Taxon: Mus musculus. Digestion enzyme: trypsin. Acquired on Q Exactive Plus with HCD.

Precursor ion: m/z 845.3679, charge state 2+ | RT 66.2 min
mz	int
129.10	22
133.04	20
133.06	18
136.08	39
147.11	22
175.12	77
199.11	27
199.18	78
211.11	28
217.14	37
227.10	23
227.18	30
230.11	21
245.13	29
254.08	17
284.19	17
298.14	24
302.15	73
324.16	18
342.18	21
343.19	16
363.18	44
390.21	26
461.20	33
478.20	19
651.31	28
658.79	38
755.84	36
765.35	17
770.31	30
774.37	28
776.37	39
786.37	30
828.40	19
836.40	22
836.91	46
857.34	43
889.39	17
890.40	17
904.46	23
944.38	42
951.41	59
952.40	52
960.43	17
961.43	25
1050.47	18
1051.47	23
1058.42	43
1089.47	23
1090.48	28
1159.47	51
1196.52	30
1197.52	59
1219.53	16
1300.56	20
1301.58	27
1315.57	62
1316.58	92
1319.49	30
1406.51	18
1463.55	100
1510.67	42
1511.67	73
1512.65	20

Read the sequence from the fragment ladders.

At charge 2+, a precursor m/z of 845.3679 gives a neutral mass of 1688.721 Da.

y-ion series, C-terminus onward, starting at 19.018 (water plus a proton):
y1 175.12: +156.10 = R
y3 363.18: +188.06 = tentatively G + M, or S + T, order unknown
y4 478.20: +115.02 = D
y6 770.31: +292.11 = tentatively E + Y, order unknown
y7 857.34: +87.03 = S
y8 944.38: +87.04 = S
y9 1058.42: +114.04 = N
y10 1159.47: +101.05 = T
y11 1319.49: +160.02 = C(+57.02)
y12 1406.51: +87.02 = S
y13 1463.55: +57.04 = G
MH+ minus the last y ion: 226.18 = perhaps L/I + L/I

b ions in order from the N-terminus, measured from a proton (1.007):
b2 227.18: +226.17 = perhaps L/I + L/I
b3 284.19: +57.01 = G

These steps get as far as [gap 226.17]GSC[Carbamidomethyl]TNSS[gap 292.11]D[gap 188.06]R, leaving the gaps open.

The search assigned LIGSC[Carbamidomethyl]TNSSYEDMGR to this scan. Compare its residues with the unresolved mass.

226.17: LI, 226.168 by calculation
292.11: YE, 292.106 by calculation
188.06: MG, 188.062 by calculation
The whole peptide comes to 1688.713 Da, against 1688.721 measured.

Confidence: confident
Explained peaks: imm. C(cam) (133.04) | imm. Y (136.08) | y1 (175.12) | a2 (199.18) | b2 (227.18) | b3 (284.19) | y3 (363.18) | y4 (478.20) | y6 (770.31) | y7 (857.34) | y8 (944.38) | y9 (1058.42) | y10 (1159.47) | y11 (1319.49) | y12 (1406.51) | y13 (1463.55)